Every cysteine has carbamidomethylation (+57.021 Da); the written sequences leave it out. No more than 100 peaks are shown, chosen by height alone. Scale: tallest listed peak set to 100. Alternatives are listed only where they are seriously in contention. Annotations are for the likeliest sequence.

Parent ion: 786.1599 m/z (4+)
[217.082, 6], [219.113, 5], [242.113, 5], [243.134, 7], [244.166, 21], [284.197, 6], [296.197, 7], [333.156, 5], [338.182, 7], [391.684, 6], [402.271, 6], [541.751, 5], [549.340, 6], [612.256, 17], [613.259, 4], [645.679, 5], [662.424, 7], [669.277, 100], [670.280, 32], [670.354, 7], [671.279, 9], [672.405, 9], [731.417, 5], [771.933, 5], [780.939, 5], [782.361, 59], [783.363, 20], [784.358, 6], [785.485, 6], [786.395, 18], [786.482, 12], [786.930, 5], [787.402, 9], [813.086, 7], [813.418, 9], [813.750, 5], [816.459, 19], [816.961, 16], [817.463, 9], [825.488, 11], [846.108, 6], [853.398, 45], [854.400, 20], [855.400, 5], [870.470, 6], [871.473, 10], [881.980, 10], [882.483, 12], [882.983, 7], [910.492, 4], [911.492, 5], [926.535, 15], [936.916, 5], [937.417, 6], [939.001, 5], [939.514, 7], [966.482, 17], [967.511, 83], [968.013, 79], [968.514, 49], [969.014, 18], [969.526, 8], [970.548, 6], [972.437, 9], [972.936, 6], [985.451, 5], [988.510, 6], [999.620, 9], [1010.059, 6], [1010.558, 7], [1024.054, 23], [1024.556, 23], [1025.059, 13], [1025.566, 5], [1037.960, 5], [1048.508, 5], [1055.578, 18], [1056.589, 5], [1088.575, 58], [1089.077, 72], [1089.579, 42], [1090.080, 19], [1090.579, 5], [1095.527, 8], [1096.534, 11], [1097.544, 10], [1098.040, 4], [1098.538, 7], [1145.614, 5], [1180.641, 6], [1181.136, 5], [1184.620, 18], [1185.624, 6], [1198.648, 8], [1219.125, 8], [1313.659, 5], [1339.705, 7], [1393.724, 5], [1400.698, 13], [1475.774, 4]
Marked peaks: 243.134 LE internal, 296.197 PVV internal, 338.182 y2, 391.684 y6++, 612.256 y4, 613.259 y4 13C, 669.277 y5, 670.280 y5 13C, 671.279 y5 13C2, 771.933 b16-H2O++, 780.939 b16++, 782.361 y6, 783.363 y6 13C, 816.459 b17++, 816.961 b17++ 13C, 817.463 b17++ 13C2, 853.398 y7, 854.400 y7 13C, 855.400 y7 13C2, 881.980 b18++, 882.483 b18++ 13C, 882.983 b18++ 13C2, 910.492 b19++, 939.001 b20++, 966.482 y8, 967.511 b21++, 968.013 b21++ 13C, 968.514 b21++ 13C2, 969.014 b21++ 13C3, 1024.054 b22++, 1024.556 b22++ 13C, 1025.059 b22++ 13C2, 1025.566 b22++ 13C3, 1088.575 b23++, 1089.077 b23++ 13C, 1089.579 b23++ 13C2, 1090.080 b23++ 13C3, 1095.527 y9, 1096.534 y9 13C, 1097.544 y9 13C2, 1180.641 b25++, 1181.136 b25++ 13C, 1393.724 b29-H2O++
Candidate peptides:
  VLEGSSKPVVAAVHSVAMGGGLELALGCNYR, confident, 99%
Theoretical neutral mass: 3140.6111 Da
Precursor error: -0.2 ppm
Bond coverage: 13 of 30
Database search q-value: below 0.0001
Protein match: 3-hydroxyacyl-CoA dehydrogenase (H16_A1526, Q0KBG3)
Taxon: Cupriavidus necator
Stretches of unproven order: V1-V16, C28-N29, Y30-R31
Further peaks fit a co-eluting peptide: ATSEEETYLFAAIK [z=2] - 402.271 y4, 549.340 y5, 662.424 y6, 825.488 y7, 926.535 y8, 1055.578 y9, 1184.620 y10, 1313.659 y11, 1400.698 y12

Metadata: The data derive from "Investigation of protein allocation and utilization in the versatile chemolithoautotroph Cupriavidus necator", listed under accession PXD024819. Sampled organism(s): Cupriavidus necator H16. Recorded for this sample: strain: H16 (DSM 428); genome: GCA_000009285.2; material: whole cells; setting: chemostat steady state; medium: minimal medium, ammonium limitation (fructose carbon source); dilution rate: 0.20 per hour. Proteolysis: trypsin. Acquired on Q Exactive HF with HCD.